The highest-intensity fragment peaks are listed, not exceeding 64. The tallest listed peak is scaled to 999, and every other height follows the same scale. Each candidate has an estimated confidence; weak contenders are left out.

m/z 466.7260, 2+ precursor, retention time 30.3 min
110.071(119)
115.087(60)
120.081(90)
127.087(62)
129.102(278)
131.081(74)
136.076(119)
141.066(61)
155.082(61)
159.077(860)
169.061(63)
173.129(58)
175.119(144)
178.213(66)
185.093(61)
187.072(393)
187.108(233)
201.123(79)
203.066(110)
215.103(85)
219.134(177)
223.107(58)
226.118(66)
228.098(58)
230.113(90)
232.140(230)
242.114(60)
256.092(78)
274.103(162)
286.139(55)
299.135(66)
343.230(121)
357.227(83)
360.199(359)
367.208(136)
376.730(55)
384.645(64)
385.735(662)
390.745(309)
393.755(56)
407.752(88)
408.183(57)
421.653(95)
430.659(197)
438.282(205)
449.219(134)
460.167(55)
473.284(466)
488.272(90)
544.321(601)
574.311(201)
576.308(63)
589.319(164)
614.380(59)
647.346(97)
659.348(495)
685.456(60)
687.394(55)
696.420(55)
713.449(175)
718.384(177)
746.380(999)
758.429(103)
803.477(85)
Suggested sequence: DASDALQGR, 0.99
PTMs: none
Formula: C36H61N13O16
Calculated monoisotopic mass: 931.4359 Da
Precursor error: +1.6 ppm
Cleavages seen: 7 of 8
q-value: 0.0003
Protein: Zinc finger protein 671 (ZNF671, Q8TAW3)
Species: Homo sapiens
Order not fixed by the main ion series: D1-A2
Peak identities: {"746.380": "y7", "159.077": "a2", "544.321": "y5", "659.348": "y6", "473.284": "y4", "187.072": "b2", "360.199": "y3", "232.140": "y2", "274.103": "b3", "175.119": "y1", "203.066": "internal SD", "256.092": "b3-H2O", "169.061": "b2-H2O", "460.167": "b5"}

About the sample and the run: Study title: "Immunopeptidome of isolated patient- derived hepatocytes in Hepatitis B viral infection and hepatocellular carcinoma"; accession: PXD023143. Biological source: Homo sapiens. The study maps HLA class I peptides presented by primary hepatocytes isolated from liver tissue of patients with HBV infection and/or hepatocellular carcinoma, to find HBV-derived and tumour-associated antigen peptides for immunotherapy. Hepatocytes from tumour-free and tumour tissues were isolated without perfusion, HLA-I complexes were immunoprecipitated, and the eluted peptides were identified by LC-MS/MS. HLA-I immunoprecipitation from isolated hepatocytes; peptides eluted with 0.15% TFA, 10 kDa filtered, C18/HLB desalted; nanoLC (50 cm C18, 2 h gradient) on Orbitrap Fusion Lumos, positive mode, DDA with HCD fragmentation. The analysis was done without digesting the sample with a protease. Acquisition details: instrument Orbitrap Fusion Lumos, fragmentation HCD.